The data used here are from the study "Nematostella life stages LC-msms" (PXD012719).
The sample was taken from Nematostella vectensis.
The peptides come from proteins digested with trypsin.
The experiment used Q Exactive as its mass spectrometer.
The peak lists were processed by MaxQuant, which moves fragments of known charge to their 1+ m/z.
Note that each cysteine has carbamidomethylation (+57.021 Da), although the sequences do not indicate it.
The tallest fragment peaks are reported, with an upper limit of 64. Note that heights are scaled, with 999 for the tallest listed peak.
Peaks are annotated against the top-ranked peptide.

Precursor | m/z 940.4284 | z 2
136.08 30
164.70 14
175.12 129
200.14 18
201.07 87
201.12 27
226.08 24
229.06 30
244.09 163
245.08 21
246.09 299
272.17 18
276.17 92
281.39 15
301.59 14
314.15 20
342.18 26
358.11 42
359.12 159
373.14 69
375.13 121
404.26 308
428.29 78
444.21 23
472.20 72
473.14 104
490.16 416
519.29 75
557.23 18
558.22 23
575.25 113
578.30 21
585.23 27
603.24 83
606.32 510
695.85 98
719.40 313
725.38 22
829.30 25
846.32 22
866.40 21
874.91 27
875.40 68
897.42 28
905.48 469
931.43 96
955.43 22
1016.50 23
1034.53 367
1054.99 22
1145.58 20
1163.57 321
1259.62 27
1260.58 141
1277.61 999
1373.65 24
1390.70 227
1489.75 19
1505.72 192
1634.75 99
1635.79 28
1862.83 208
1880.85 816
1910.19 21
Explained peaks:
y1 +R 175.12
y2 +T 276.17
y3 +K 404.26
y4 +D 519.29
y5 +S 606.32
y6 +I 719.40
y7 +W 905.48
y8 +E 1034.53
y9 +E 1163.57
y10 +N 1277.61
y11 +I 1390.70
y11(2+) 695.85
y12 +D 1505.72
y13 +E 1634.75
y14(2+) +N 874.91
b2 +MN 246.09
b3 +E 375.13
b4 +D 490.16
b5 +I 603.24
y10-NH3 1260.58
y14-NH3(2+) 866.40
b2-NH3 229.06
b3-NH3 358.11
b4-NH3 473.14
b5-H2O 585.23
b7-NH3 829.30
a5 575.25
prec-H2O(2+) 931.43
internal IS 201.12
internal NE-H2O 226.08
internal NE 244.09
internal ED 245.08
internal NED 359.12
internal NEE 373.14
internal NEDI 472.20
Ranked matches:
* MNEDINEEWISDKTR (0.99)
Formula: C78H122N22O30S
Monoisotopic mass: 1878.8418 Da
Explained intensity: 78%
Backbone bonds with an ion: 14 of 14
Protein match: NADH-ubiquinone oxidoreductase 75 kDa subunit, mitochondrial (NEMVEDRAFT_v1g226219, A7RI03)
Species: Nematostella vectensis
Observed mass: 1878.842 Da
Stretches of unproven order: none